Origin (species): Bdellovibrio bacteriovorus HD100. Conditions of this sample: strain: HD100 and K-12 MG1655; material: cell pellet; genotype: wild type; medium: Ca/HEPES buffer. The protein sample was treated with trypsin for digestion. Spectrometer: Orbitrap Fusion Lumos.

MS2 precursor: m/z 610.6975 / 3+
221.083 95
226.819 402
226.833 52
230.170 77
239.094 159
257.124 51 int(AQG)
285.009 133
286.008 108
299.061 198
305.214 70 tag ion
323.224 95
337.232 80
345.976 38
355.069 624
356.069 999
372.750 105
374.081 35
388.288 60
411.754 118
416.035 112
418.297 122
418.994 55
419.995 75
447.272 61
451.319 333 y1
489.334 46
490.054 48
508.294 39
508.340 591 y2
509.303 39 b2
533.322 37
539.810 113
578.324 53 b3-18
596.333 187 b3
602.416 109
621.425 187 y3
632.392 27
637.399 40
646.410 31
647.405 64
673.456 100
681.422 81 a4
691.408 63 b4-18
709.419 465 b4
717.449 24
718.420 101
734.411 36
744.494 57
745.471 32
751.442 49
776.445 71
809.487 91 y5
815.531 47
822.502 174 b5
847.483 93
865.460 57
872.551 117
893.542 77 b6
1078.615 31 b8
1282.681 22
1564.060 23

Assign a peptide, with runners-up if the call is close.
(+304.21)-GFSIIAQGMIGK(+304.21) (confidence 0.99)

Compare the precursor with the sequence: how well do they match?
m/z (calc) = 610.6983; error = -1.3 ppm.